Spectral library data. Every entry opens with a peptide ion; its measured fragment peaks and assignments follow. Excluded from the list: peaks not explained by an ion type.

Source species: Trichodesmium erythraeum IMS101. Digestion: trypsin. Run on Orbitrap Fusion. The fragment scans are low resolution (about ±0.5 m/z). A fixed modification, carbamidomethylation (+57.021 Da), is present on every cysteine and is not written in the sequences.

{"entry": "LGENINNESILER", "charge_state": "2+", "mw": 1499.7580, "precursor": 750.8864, "peak_list": [[171.1,0.129,"b_2"],[175.1,0.326,"y_1"],[304.1,0.139,"y_2"],[386.2,0.115,"a_4"],[397.2,0.118,"b_4-NH3"],[414.2,0.168,"b_4"],[417.2,0.223,"y_3"],[499.3,0.140,"a_5"],[617.4,0.346,"y_5"],[746.4,0.382,"y_6"],[860.4,0.471,"y_7"],[861.4,0.219,"y_7 isotope"],[957.4,0.180,"y_8-NH3"],[974.4,1.000,"y_8"],[975.5,0.503,"y_8 isotope"],[1087.6,0.163,"y_9"]]}
Probability: 99%

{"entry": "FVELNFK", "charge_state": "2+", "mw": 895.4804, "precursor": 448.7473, "peak_list": [[219.4,1.000,"a_2"],[247.3,0.104,"b_2"],[276.3,0.069,"y_2-H2O"],[294.3,0.407,"y_2"],[391.3,0.201,"y_3-NH3"],[392.3,0.058,"y_3-NH3 isotope"],[408.3,0.379,"y_3"],[409.3,0.112,"y_3 isotope"],[504.3,0.098,"y_4-NH3"],[521.3,0.284,"y_4"],[522.3,0.125,"y_4 isotope"],[632.3,0.201,"y_5-H2O"],[650.4,0.522,"y_5"],[651.3,0.274,"y_5 isotope"],[749.4,0.198,"y_6"]]}
Probability: 99%